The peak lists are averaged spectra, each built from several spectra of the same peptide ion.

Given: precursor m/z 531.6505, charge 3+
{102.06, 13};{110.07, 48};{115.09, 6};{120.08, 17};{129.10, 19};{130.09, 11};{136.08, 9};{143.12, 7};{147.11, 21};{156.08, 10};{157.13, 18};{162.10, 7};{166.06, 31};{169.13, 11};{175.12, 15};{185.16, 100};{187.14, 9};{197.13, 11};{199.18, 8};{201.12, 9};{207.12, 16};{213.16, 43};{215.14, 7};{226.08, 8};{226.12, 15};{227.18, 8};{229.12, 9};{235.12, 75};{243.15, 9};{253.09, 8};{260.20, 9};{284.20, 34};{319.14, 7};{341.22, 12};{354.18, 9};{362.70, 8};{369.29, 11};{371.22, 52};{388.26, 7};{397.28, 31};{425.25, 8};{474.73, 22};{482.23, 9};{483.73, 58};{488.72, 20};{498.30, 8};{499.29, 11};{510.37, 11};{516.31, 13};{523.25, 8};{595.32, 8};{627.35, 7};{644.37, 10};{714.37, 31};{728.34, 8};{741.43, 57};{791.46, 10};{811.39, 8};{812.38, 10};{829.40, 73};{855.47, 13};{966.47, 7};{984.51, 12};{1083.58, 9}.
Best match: VIALIVENPQQQLK, probability 99%
Calculated monoisotopic mass: 1591.9297 Da
Matched intensity: 45%
Bonds covered: 12 of 13
Species: Escherichia coli
Fragment matches: imm(E) = 102.06, y1-H2O = 129.10, y1-NH3 = 130.09, y1 = 147.11, a2 = 185.16, b2 = 213.16, y2 = 260.20, b3 = 284.20, int(PQQ) = 354.18, y6-NH3 2+ = 362.70, a4 = 369.29, y6 2+ = 371.22, y3 = 388.26, b4 = 397.28, int(PQQQ) = 482.23, y4-H2O = 498.30, y4-NH3 = 499.29, b5 = 510.37, y4 = 516.31, int(PQQQL) = 595.32, y5-NH3 = 627.35, y5 = 644.37, y6 = 741.43, y7 = 855.47, y8 = 984.51, y9 = 1083.58

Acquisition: Organism(s): Escherichia coli. Fragmentation mode: HCD.